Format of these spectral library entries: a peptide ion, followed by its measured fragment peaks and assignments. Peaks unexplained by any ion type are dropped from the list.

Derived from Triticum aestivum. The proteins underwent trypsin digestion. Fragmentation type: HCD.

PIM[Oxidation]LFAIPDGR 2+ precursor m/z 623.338
x:120.081, rel:386, id:imm F
x:158.093, rel:149, id:y1-NH3
x:175.119, rel:363, id:y1
x:183.150, rel:1000, id:a2
x:211.145, rel:471, id:b2
x:232.141, rel:876, id:y2
x:261.128, rel:244, id:int. IM[Oxidation]
x:358.180, rel:676, id:b3
x:427.194, rel:205, id:y4-NH3
x:444.220, rel:408, id:y4
x:471.264, rel:107, id:b4
x:557.303, rel:172, id:y5
x:628.344, rel:550, id:y6
x:775.414, rel:766, id:y7
x:888.499, rel:609, id:y8
x:971.531, rel:695, id:y9-CH4SO
x:1035.532, rel:162, id:y9
Probability: 0.99

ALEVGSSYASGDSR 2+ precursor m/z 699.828
x:157.134, rel:788, id:a2
x:175.119, rel:428, id:y1
x:185.129, rel:860, id:b2
x:262.152, rel:598, id:y2
x:314.172, rel:453, id:b3
x:521.233, rel:163, id:y5
x:592.270, rel:224, id:y6
x:755.331, rel:223, id:y7
x:842.364, rel:236, id:y8
x:929.397, rel:271, id:y9
x:968.412, rel:105, id:y10-H2O
x:986.419, rel:1000, id:y10
x:1085.488, rel:401, id:y11
x:1214.532, rel:189, id:y12
Probability: 0.99

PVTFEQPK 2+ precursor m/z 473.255
x:120.081, rel:115, id:imm F
x:129.103, rel:115, id:y1-H2O
x:130.087, rel:25, id:y1-NH3
x:147.113, rel:80, id:y1
x:169.134, rel:1000, id:a2
x:197.129, rel:216, id:b2
x:201.124, rel:36, id:int. VT
x:221.129, rel:124, id:int. TF-CO
x:226.155, rel:89, id:y2-H2O
x:240.099, rel:41, id:int. EQ-H2O
x:244.166, rel:454, id:y2
x:249.124, rel:159, id:int. TF
x:258.109, rel:59, id:int. EQ
x:277.119, rel:45, id:int. FE
x:280.166, rel:22, id:b3-H2O
x:298.177, rel:50, id:b3
x:354.214, rel:87, id:y3-H2O
x:355.198, rel:140, id:y3-NH3
x:372.226, rel:48, id:y3
x:378.167, rel:109, id:int. TFE
x:405.178, rel:46, id:int. FEQ
x:477.236, rel:30, id:int. VTFE
x:483.258, rel:29, id:y4-H2O
x:501.268, rel:69, id:y4
x:506.226, rel:57, id:int. TFEQ
x:648.336, rel:96, id:y5
x:732.363, rel:27, id:y6-NH3
x:749.385, rel:432, id:y6
x:830.445, rel:23, id:y7-H2O
x:848.454, rel:146, id:y7
Probability: 0.99